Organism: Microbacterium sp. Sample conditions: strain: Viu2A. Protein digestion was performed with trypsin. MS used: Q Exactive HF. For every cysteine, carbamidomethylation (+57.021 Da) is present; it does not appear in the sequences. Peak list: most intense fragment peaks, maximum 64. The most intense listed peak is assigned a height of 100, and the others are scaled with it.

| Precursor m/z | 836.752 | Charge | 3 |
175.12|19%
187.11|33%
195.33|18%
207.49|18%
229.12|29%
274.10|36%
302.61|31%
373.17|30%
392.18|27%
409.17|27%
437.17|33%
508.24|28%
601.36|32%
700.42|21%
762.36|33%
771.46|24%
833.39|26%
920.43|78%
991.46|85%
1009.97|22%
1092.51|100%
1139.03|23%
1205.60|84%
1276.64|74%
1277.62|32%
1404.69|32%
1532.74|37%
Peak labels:
175.12 y1
187.11 b2
229.12 internal ID
274.10 internal SAD
373.17 b4
392.18 internal DYI
437.17 internal SADY
762.36 y6
833.39 y7
920.43 y8
991.46 y9
1092.51 y10
1205.60 y11
1276.64 y12
1404.69 y13
1532.74 y14
Call: VSADYIDLVQQALTASAAHEYSR, confident, 99%
Modified residues: none | Molecular formula: C109H170N30O38 | Matched intensity: 73% | Backbone bonds with an ion: 12 of 22 | Order not shown by the fragments: V1-S2, A3-D4, Y5-V9, A18-S22